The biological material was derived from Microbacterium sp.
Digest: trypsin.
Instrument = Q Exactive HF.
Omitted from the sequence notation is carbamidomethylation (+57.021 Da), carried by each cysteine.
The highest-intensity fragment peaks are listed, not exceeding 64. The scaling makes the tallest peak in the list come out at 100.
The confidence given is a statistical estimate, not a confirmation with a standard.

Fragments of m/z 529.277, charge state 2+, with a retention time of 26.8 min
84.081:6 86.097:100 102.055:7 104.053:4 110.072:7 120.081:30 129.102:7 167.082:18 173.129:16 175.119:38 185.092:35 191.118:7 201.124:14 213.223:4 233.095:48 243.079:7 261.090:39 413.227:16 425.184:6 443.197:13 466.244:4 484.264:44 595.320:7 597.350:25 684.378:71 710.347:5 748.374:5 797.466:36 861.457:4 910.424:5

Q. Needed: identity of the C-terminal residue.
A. Arginine, R.

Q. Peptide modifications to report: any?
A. Modifications to report: none.

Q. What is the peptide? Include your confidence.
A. EMLSIATHR - 0.99

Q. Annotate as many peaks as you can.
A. 175.119 -> y1 +R; 413.227 -> y3 +TH; 484.264 -> y4 +A; 597.350 -> y5 +I; 684.378 -> y6 +S; 797.466 -> y7 +L; 261.090 -> b2 +EM; 243.079 -> b2-H2O; 443.197 -> b4-H2O; 102.055 -> a1; 233.095 -> a2; 173.129 -> int(LS-CO); 201.124 -> int(LS); 86.097 -> L/I immonium; 104.053 -> M immonium; 110.072 -> H immonium

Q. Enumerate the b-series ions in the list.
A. b2.

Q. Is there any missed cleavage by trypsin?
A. Count: 0.